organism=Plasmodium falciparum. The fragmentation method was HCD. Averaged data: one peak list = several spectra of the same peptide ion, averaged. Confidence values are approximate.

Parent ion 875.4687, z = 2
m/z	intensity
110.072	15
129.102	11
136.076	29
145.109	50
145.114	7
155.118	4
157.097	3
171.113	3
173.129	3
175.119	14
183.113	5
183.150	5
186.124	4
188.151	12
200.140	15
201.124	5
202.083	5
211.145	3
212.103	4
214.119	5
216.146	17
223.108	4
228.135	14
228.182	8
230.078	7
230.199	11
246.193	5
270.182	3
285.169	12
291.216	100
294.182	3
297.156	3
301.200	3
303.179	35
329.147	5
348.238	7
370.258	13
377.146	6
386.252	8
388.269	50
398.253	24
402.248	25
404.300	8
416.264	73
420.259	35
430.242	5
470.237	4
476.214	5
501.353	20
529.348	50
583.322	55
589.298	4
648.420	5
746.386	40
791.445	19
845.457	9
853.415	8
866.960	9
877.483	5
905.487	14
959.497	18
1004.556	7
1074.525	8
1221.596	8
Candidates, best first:
1) (itraq4)-ASLLFDNVYYEK(itraq4): 99%
Modified residues: an iTRAQ 4-plex tag on the N-terminus and an iTRAQ 4-plex tag on K12 | Theoretical neutral mass: 1748.9229 Da | Matched intensity: 79%
Annotated peaks:
136.076,imm. Y
145.109,tag ion
173.129,internal SL-CO
183.113,internal SL-H2O
186.124,internal NV-CO
188.151,a1+
201.124,internal SL
202.083,internal DN-CO
214.119,internal NV
216.146,b1+
230.078,internal DN
285.169,b2-H2O+
291.216,y1+
303.179,b2+
329.147,internal DNV
377.146,internal FDN
388.269,a3+
398.253,b3-H2O+
402.248,y2-H2O+
416.264,b3+
420.259,y2+
476.214,internal FDNV
501.353,a4+
529.348,b4+
583.322,y3+
746.386,y4+
791.445,b6+
845.457,y5+
866.960,p-NH3++
877.483,a7+
905.487,b7+
959.497,y6+
1004.556,b8+
1074.525,y7+
1221.596,y8+